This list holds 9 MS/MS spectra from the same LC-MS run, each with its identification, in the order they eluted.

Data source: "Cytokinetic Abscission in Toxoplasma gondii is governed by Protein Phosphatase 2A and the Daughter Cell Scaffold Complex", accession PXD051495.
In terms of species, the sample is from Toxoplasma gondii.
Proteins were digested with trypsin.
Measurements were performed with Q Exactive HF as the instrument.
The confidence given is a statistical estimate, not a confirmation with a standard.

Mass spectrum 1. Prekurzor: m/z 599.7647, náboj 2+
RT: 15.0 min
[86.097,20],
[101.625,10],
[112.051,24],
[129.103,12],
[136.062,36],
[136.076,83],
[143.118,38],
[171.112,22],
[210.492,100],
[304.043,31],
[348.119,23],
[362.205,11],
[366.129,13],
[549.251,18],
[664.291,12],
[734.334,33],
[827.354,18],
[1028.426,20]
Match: GLSNYDGSEEK, 90%
PTMs: none; Elemental formula: C49H75N13O22; Calculated monoisotopic mass: 1197.5150 Da; Error: -0.1 ppm; From protein: Anonymous antigen-1, putative (TGME49_312630, S8ERI9)
Explained peaks:
549.25 → y5
664.29 → y6
827.35 → y7
1028.43 → y9
171.11 → b2
129.10 → y1-H2O
143.12 → a2
86.10 → imm(L/I)
136.08 → imm(Y)

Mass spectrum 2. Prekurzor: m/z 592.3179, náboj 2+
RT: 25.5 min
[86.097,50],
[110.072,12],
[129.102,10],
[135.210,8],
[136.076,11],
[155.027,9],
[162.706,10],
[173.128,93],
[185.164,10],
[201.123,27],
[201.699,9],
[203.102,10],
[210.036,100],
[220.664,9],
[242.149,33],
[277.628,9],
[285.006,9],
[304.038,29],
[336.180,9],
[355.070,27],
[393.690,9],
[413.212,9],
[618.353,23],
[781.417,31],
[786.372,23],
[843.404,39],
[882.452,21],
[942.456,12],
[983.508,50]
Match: TVTTYTQTLR, 90%
PTMs: none; Elemental formula: C51H86N14O18; Calculated monoisotopic mass: 1182.6245 Da; Error: -2.7 ppm; From protein: Eukaryotic translation initiation factor 3 subunit G (TGME49_294670, A0A125YLN3)
Explained peaks:
618.35 → y5
781.42 → y6
882.45 → y7
983.51 → y8
201.12 → b2
173.13 → a2
203.10 → internal TT
86.10 → imm(L/I)
136.08 → imm(Y)

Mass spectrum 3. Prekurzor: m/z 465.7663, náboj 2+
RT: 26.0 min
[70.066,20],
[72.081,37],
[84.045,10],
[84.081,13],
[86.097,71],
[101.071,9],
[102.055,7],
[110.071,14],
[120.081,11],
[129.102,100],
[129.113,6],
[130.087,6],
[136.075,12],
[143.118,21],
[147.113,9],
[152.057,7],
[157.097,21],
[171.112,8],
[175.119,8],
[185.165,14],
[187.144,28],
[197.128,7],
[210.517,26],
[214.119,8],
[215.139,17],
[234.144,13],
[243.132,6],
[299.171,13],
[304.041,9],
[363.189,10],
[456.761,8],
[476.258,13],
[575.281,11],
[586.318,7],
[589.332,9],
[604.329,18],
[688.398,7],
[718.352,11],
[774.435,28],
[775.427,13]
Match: GVGIQIESK, 99%
PTMs: none; Elemental formula: C40H71N11O14; Calculated monoisotopic mass: 929.5182 Da; Error: -0.2 ppm; From protein: Cyclase-associated protein, putative (TGME49_310030, A0A125YN74)
Explained peaks:
147.11 → y1
234.14 → y2
363.19 → y3
604.33 → y5
774.44 → y7
157.10 → b2
214.12 → b3
130.09 → y1-NH3
586.32 → y5-H2O
129.10 → a2
456.76 → precursor-H2O 2+
143.12 → internal GI-CO
171.11 → internal GI
215.14 → internal IE-CO
243.13 → internal IE
299.17 → internal GIQ
72.08 → imm(V)
84.05 → imm(E-H2O)
84.08 → imm(K-NH3)
86.10 → imm(L/I)
101.07 → imm(Q)
102.06 → imm(E)

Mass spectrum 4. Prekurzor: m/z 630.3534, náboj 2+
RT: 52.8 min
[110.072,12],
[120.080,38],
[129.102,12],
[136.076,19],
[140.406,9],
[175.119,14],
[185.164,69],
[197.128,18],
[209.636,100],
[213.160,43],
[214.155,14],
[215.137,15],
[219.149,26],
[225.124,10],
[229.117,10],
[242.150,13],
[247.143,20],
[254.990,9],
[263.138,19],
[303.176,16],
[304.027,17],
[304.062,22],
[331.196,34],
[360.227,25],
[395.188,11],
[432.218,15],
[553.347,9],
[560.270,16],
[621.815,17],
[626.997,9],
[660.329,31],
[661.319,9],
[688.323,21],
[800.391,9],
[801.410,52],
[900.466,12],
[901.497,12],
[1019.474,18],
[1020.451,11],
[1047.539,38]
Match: LVFVIQNDPSK, 99%
PTMs: none; Elemental formula: C58H94N14O17; Calculated monoisotopic mass: 1258.6921 Da; Error: +0.1 ppm; From protein: Anonymous antigen-1, putative (TGME49_312630, S8ERI9)
Explained peaks:
331.20 → y3
560.27 → y5
688.32 → y6
801.41 → y7
900.47 → y8
1047.54 → y9
213.16 → b2
360.23 → b3
129.10 → y1-H2O
185.16 → a2
120.08 → imm(F)

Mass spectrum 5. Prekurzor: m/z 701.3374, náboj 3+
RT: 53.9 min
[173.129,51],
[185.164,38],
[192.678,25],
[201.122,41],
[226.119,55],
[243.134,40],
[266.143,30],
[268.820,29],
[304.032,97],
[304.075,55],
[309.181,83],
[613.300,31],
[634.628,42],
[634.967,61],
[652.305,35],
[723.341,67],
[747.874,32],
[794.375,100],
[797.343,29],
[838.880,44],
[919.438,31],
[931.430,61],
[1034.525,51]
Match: LSPQEQM(ox)DLLHAANFSER, 90%
PTMs: oxidation on M7; Elemental formula: C89H140N26O31S; Calculated monoisotopic mass: 2100.9899 Da; Error: +0.2 ppm; From protein: Protein phosphatase 2b regulatory subunit, putative (TGME49_213800, A0A125YFW8)
Explained peaks:
652.31 → y5
723.34 → y6
794.38 → y7
931.43 → y8
838.88 → y14 2+
634.63 → y16 3+
201.12 → b2
173.13 → a2
634.97 → y16 3+ M+1

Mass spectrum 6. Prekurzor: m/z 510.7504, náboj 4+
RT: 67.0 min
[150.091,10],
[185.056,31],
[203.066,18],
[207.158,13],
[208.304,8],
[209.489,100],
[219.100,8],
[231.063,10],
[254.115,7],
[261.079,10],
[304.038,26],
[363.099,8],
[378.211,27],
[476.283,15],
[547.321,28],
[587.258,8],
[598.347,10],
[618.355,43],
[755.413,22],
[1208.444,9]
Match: DDDTNFHIDLVHAASTLR, 90%
PTMs: none; Elemental formula: C87H134N26O31; Calculated monoisotopic mass: 2038.9708 Da; Error: +0.8 ppm; From protein: E1 ubiquitin-activating enzyme (TGME49_290290, S8G8F6)
Explained peaks:
476.28 → y4
547.32 → y5
618.36 → y6
755.41 → y7
378.21 → y7 2+
598.35 → y11 2+
231.06 → b2
203.07 → a2

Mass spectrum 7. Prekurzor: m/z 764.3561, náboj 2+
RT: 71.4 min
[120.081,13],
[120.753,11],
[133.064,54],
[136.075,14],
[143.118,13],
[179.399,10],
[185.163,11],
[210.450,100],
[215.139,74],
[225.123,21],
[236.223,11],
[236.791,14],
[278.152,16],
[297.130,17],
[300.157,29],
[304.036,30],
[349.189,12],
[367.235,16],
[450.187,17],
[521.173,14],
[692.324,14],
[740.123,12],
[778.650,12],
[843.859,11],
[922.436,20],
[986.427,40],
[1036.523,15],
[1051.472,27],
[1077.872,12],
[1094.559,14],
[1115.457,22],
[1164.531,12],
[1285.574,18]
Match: ELGLEFM(ox)DVEAMK, 99%
PTMs: oxidation on M7; Elemental formula: C66H106N14O23S2; Calculated monoisotopic mass: 1526.6997 Da; Error: -1.3 ppm; From protein: Ribosomal protein (RPL10A, A0A125YJN7)
Explained peaks:
278.15 → y2
349.19 → y3
692.32 → y6
986.43 → y8
1285.57 → y11
300.16 → b3
922.44 → y8-CH4SO
1051.47 → y9-CH4SO
225.12 → b2-H2O
215.14 → a2
120.08 → imm(F)

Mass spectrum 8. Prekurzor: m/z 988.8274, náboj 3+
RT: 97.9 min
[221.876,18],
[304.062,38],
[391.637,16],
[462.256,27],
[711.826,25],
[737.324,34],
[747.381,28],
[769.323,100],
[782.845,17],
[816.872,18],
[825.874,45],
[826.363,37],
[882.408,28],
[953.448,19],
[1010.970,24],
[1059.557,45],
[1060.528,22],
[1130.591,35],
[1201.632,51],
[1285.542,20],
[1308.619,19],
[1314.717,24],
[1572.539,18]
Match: TVSEHDM(ox)DQLLHDILAAGGVVGLDSEVK, 90%
PTMs: oxidation on M7; Elemental formula: C126H206N34O46S; Calculated monoisotopic mass: 2963.4546 Da; Error: +1.9 ppm; From protein: Microneme protein MIC5 (MIC5, S8GAQ8)
Explained peaks:
462.26 → y4
747.38 → y7
1059.56 → y11
1130.59 → y12
1201.63 → y13
1314.72 → y14
769.32 → b13 2+
825.87 → b14 2+
882.41 → b15 2+
953.45 → b17 2+
816.87 → b14-H2O 2+

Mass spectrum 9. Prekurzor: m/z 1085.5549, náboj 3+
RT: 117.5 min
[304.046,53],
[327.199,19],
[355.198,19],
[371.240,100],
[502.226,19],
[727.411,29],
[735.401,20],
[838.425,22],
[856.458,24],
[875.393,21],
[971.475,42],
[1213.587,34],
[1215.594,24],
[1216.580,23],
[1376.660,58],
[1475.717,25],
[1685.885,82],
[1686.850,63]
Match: MSDEAVLELNIPTGVPLVYELDEDLQPVR, 90%
PTMs: none; Elemental formula: C144H232N34O49S; Calculated monoisotopic mass: 3253.6428 Da; Error: +0.0 ppm; From protein: Phosphoglycerate mutase (PGMII, S8GJT7)
Explained peaks:
371.24 → y3
727.41 → y6
856.46 → y7
971.48 → y8
1213.59 → y10
1376.66 → y11
1475.72 → y12
1685.89 → y14
875.39 → b8
1215.59 → b11
355.20 → y6-H2O 2+
838.43 → y7-H2O